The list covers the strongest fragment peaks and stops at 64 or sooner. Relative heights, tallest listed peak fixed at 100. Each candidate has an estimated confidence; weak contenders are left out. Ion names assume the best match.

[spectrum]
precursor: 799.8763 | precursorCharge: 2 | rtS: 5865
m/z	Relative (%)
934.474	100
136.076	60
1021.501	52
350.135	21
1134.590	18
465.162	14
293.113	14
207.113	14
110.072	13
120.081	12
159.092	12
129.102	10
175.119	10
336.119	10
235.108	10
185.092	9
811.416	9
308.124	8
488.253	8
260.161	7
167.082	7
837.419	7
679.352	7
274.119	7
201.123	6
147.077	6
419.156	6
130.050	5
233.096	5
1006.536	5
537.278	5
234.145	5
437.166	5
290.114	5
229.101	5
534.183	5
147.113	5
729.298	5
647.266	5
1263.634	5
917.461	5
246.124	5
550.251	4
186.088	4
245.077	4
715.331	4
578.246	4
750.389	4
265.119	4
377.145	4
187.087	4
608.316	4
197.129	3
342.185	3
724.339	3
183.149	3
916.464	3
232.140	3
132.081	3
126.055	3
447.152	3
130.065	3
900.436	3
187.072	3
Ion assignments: 175.119 (y1); 537.278 (y4); 608.316 (y5); 679.352 (y6); 750.389 (y7); 837.419 (y8); 934.474 (y9); 1021.501 (y10); 1134.590 (y11); 1263.634 (y12); 336.119 (b3); 465.162 (b4); 578.246 (b5); 916.464 (y9-H2O); 447.152 (b4-H2O); 647.266 (b6-H2O); 308.124 (a3); 437.166 (a4); 550.251 (a5); 167.082 (int SP-H2O); 185.092 (int SP); 186.088 (int AN); 201.123 (int LS); 265.119 (int YE-CO); 293.113 (int YE); 350.135 (int GYE); 120.081 (immonium F); 136.076 (immonium Y)
Best hit: N(deam)GYELSPSAAANFTR
P(correct): 98%
Mods: deamidation on N1
Formula: C69H103N19O25
Monoisotopic mass: 1597.7373 Da
Intensity explained: 67%
Stretches of unproven order: N1-Y3, N12-T14

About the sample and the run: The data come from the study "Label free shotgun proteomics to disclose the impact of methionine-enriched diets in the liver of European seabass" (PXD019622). Taxonomy: Dicentrarchus labrax. Sample conditions: material: liver; time: 85 days of feeding. Enzymatic digestion was performed using trypsin. MS instrument: Q Exactive.